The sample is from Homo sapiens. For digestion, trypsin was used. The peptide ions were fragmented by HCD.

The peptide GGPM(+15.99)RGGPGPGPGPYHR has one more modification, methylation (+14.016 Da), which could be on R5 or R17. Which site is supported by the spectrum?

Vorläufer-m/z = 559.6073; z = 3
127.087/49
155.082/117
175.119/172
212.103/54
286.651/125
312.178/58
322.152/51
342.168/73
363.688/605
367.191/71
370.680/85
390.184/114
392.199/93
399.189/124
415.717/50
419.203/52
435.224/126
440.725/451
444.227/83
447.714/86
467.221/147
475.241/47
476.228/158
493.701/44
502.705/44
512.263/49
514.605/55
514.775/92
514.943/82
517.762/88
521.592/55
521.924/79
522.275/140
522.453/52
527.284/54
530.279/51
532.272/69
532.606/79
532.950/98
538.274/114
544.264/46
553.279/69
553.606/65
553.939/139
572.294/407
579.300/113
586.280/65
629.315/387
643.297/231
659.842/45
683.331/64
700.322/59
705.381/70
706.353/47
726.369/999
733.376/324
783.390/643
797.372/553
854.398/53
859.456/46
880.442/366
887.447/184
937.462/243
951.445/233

Localized to R5: GGPM(+15.99)R(+14.02)GGPGPGPGPYHR. A fit to y6^2 at 363.688, y6 at 726.369 and y7 at 783.390 is obtained with R5 and not with R17.

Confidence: high, 99%
Ions assigned:
mz,ion
127.087,int(GP-28)
155.082,int(GP)
175.119,y1
212.103,b3
286.651,y4^2
312.178,y2
322.152,b7^2
363.688,y6^2
370.680,b8^2
390.184,b9-18^2
392.199,y7^2
399.189,b9^2
440.725,y8^2
447.714,b10^2
467.221,b11-18^2
475.241,y3
476.228,b11^2
517.762,y10^2
521.592,y15^3
521.924,y15^3 iso1
522.275,b6-64
538.274,precursor-64^3
544.264,b13-18^2
553.606,precursor-18^3
572.294,y4
579.300,b7-64
586.280,b6
629.315,y5
643.297,b7
659.842,y13^2
726.369,y6
733.376,b9-64
783.390,y7
797.372,b9
880.442,y8
887.447,b11-64
937.462,y9
951.445,b11